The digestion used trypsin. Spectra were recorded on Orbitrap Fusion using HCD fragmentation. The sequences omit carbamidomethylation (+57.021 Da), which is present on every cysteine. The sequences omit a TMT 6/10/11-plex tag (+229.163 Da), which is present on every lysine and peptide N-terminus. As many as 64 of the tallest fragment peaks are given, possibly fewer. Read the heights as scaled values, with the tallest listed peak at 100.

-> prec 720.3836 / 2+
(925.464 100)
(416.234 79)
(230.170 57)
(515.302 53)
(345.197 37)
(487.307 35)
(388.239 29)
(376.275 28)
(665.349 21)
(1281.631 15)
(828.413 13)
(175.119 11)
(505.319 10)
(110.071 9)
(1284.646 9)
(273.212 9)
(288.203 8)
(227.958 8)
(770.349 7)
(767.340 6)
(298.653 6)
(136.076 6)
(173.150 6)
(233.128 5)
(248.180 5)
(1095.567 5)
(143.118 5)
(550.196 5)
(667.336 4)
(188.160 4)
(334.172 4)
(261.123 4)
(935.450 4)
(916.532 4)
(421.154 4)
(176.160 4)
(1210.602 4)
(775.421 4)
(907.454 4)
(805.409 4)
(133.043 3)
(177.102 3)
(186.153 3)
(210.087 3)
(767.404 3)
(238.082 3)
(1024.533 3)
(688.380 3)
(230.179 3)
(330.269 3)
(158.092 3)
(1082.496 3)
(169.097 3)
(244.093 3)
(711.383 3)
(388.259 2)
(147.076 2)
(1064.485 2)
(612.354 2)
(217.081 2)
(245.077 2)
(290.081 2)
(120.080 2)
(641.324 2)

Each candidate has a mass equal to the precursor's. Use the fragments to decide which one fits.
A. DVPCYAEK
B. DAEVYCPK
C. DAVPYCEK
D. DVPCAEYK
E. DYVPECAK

C, peptide DAVPYCEK. Matched b and y ions by option: 6 for A, 6 for B, 14 for C, 4 for D and 4 for E.

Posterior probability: 99%
Matched peaks: {"376.275": "y1", "505.319": "y2", "665.349": "y3", "828.413": "y4", "925.464": "y5", "1024.533": "y6", "1095.567": "y7", "345.197": "b1", "416.234": "b2", "515.302": "b3", "612.354": "b4", "775.421": "b5", "935.450": "b6", "1064.485": "b7", "907.454": "y5-H2O", "388.239": "a2", "487.307": "a3", "711.383": "prec-H2O^2+", "233.128": "int. PY-CO", "261.123": "int. PY", "290.081": "int. CE", "421.154": "int. PYC", "550.196": "int. PYCE", "133.043": "imm(C(cam))", "136.076": "imm(Y)", "230.170": "cleaved tag"}